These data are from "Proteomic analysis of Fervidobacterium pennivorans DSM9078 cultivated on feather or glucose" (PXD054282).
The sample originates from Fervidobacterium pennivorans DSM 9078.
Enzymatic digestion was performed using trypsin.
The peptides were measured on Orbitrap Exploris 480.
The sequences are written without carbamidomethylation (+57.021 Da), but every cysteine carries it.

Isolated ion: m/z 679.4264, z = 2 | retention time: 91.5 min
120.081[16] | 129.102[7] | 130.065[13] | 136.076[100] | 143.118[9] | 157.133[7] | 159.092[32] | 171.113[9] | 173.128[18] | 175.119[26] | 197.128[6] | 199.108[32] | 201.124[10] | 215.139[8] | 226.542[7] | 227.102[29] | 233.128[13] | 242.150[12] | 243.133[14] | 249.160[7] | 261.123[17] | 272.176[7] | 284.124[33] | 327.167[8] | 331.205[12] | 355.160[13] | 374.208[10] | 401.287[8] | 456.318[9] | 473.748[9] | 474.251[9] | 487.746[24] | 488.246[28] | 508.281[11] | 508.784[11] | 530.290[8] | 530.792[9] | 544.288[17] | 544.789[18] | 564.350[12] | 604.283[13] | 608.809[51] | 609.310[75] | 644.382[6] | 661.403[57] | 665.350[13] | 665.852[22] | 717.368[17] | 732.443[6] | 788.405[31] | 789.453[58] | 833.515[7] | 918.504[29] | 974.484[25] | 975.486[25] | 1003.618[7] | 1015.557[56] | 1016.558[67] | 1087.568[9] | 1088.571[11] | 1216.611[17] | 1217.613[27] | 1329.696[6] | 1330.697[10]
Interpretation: GIALGIITYPIVK (prob. 50%); alternatively other (prob. 50%)
Assignments: imm. Y 136.076, b3 242.150, y4 456.318, b2 171.113, a2 143.118, y1-18 129.102, y9 1003.618, y7 833.515